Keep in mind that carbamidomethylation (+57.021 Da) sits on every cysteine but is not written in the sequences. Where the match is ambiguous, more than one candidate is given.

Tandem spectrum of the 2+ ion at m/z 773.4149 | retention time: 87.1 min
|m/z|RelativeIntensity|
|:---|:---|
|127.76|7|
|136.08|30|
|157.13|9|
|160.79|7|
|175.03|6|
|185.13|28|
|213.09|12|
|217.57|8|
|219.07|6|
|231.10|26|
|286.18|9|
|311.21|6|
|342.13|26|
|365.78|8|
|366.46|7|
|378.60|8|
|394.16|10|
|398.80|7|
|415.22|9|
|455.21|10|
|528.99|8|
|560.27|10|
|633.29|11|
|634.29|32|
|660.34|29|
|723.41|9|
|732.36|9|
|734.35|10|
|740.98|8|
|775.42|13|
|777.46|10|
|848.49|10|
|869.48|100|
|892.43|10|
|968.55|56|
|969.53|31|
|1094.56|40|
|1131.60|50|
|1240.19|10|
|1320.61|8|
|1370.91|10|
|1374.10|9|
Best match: LATEYVFSDFLLK
Assignment confidence: likely, 70%
Precursor neutral mass: 1544.815 Da
Annotation:
imm(Y) 136.08
a2 157.13
b2 185.13
int. TE-H2O 213.09
int. TE 231.10
b3 286.18
int. TEY 394.16
b4 415.22
b5-H2O 560.27
y7 869.48
y8 968.55
y9 1131.60

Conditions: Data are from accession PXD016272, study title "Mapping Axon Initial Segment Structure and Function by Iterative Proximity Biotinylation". This sample is of Rattus norvegicus origin. Sample details: strain: Sprague-Dawley; material: primary hippocampal neurons; extract: streptavidin pull-down of biotinylated proteins. Digestion of the proteins employed trypsin. Fragmentation = HCD.